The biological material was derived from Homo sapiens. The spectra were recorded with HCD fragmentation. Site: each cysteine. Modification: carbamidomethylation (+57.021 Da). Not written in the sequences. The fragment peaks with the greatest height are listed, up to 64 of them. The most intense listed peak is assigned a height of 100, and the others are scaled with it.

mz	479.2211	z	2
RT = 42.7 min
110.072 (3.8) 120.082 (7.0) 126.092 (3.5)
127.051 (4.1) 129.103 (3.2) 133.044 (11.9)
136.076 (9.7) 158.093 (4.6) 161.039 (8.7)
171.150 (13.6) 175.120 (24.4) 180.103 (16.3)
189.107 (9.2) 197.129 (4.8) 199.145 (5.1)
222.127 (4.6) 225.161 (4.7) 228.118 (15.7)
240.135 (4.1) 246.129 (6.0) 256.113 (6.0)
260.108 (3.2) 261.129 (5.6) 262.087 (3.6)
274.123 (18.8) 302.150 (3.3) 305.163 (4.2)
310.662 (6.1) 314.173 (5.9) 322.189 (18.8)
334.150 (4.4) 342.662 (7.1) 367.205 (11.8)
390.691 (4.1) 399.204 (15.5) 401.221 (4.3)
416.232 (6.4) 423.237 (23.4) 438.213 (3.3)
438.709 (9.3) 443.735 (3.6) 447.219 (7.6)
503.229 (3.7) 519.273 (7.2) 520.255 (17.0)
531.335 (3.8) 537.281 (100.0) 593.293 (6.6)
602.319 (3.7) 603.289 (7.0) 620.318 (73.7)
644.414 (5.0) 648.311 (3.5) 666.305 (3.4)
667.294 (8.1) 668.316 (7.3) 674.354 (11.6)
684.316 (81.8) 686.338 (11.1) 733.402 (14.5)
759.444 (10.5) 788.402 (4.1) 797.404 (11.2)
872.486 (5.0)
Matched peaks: 175.12 -> y1 +R, 322.19 -> y2 +F, 423.24 -> y3 +T, 537.28 -> y4 +N, 684.32 -> y5 +M(+15.99), 342.66 -> y5 2+, 797.40 -> y6 +I, 399.20 -> y6 2+, 274.12 -> b2 +CI, 158.09 -> y1-NH3, 305.16 -> y2-NH3, 519.27 -> y4-H2O, 520.26 -> y4-NH3, 620.32 -> y5-CH4SO, 666.31 -> y5-H2O, 667.29 -> y5-NH3, 310.66 -> y5-CH4SO 2+, 334.15 -> y5-NH3 2+, 733.40 -> y6-CH4SO, 367.21 -> y6-CH4SO 2+, 390.69 -> y6-NH3 2+, 256.11 -> b2-H2O, 133.04 -> a1, 246.13 -> a2, 447.22 -> parent-CH4SO 2+, 261.13 -> internal-IM(+15.99), 262.09 -> internal-M(+15.99)N, 120.08 -> immonium F
Candidates:
- CIM(+15.99)NTFR (prob. 99%)
Calculated monoisotopic mass: 956.4208 Da
Bond coverage: 6 of 6
Protein: Disintegrin and metalloproteinase domain-containing protein 21 (ADAM21, Q9UKJ8)
Location: 363-369
Organism: Homo sapiens
Observed mass: 956.428 Da